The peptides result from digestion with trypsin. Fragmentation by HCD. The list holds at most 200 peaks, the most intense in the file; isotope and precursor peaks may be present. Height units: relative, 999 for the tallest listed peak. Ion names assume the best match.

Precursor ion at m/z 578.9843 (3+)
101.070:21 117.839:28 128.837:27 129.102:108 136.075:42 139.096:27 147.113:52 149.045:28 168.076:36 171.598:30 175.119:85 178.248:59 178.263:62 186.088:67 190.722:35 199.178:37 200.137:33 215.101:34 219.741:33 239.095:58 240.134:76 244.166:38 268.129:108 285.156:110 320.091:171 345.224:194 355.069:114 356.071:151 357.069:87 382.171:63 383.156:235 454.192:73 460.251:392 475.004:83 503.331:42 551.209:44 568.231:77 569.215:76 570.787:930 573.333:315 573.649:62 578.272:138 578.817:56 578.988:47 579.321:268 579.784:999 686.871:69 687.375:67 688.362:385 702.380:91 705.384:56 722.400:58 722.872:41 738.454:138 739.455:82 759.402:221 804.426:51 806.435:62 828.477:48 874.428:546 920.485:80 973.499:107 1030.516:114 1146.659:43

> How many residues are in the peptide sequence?
15 amino acid residues.

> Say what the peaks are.
136.075	Imm-Y
175.119	y1
200.137	y3-NH3^2
460.251	b4
503.331	y4
686.871	y12^2
687.375	y12^2 iso1
688.362	y6-NH3
702.380	b6
705.384	y6
722.400	y13^2
806.435	y7
920.485	y8
1146.659	y10

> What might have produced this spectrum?
KYAPELLNTSDSLKR
Estimated confidence: 0.99

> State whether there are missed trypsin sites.
2 skipped, after K1 and K14.

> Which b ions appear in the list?
b4 and b6.

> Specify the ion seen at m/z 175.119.
It is y1 at m/z 175.119: the last residue (R), charge 1+.

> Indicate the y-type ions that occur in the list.
y1, y4, y6, y7, y8, y10, y12 and y13.